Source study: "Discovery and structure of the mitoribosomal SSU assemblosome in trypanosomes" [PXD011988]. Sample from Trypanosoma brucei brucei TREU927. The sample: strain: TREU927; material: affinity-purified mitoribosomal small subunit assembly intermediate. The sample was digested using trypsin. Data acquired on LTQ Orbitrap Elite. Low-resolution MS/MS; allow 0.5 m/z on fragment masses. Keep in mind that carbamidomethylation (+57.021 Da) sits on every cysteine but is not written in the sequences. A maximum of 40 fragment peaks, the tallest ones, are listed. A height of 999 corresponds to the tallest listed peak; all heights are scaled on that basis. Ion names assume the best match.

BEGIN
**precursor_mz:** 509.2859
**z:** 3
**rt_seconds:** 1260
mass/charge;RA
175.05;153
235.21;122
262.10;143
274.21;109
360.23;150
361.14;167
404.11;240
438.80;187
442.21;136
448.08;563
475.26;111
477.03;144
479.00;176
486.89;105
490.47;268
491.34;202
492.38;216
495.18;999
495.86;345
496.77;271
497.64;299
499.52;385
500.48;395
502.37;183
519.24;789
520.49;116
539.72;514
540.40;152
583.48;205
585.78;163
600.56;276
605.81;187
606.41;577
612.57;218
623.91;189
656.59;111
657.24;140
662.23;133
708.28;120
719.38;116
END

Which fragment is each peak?
b10-H2O²⁺ 495.18; y5 519.24; y4 or b9²⁺ 448.08; b11²⁺ 539.72; b8²⁺ 404.11; b12²⁺ 583.48; b13-H2O²⁺ 623.91; y3 361.14; y1 175.05; y7²⁺ 360.23; y2 262.10; b7 708.28; y7 719.38; y10²⁺ 486.89

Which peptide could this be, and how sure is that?
RPSVNPGVSLASVSR
Conf.: near certain, 98%

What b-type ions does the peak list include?
b7, b8, b11 and b12.

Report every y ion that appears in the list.
y1, y2, y3, y5, y7 and y10.

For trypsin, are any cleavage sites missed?
It has none.